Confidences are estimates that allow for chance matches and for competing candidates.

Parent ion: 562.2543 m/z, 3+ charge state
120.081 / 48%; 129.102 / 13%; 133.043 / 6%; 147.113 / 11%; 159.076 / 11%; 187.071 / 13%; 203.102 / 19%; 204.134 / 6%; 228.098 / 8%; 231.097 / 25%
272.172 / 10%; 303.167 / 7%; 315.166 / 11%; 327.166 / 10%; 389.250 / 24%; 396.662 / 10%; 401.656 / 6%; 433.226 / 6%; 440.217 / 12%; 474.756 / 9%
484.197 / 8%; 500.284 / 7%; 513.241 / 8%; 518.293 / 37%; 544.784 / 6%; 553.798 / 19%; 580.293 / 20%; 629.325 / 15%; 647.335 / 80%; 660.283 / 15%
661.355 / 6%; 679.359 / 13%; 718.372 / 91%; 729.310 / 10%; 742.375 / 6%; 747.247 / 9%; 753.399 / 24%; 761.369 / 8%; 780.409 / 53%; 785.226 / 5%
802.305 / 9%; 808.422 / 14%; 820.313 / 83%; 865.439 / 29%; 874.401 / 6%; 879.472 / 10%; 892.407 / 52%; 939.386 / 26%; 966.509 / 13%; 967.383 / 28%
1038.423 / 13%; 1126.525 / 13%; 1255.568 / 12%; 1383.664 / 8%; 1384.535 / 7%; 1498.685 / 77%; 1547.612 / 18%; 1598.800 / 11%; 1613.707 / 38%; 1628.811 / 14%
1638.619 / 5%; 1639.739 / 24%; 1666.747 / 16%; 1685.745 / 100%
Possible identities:
* ADDKETC[+57.0215]FAEEGK[+57.0215]K | 0.70
Precursor neutral mass: 1683.741 Da
What each peak is:
mz,ion
718.372,y6
820.313,b7
647.335,y5
1498.685,y12
120.081,immonium F
1613.707,y13
518.293,y4
865.439,y7
967.383,b8
939.386,a8
231.097,internal-ET
389.250,y3
203.102,internal-ET-CO
629.325,y5-H2O
660.283,b6
187.071,b2
129.102,y1-H2O
1126.525,y9
1038.423,b9
1255.568,y10
315.166,y5-H2O^2
159.076,a2
147.113,y1
802.305,b7-H2O
513.241,y8^2
484.197,b8^2
1383.664,y11
500.284,y4-H2O
401.656,b7-H2O^2
133.043,immonium C(cam)
433.226,y7^2

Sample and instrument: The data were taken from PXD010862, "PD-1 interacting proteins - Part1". This sample is of Mus musculus origin. Sample details: material: CD4+ effector T cells; extract: Strep-Tactin affinity purification of PD-1 complexes. Digestion enzyme: trypsin. These spectra were measured on Orbitrap Fusion Lumos. Fragments with a clear isotope pattern were recalculated as singly charged ions.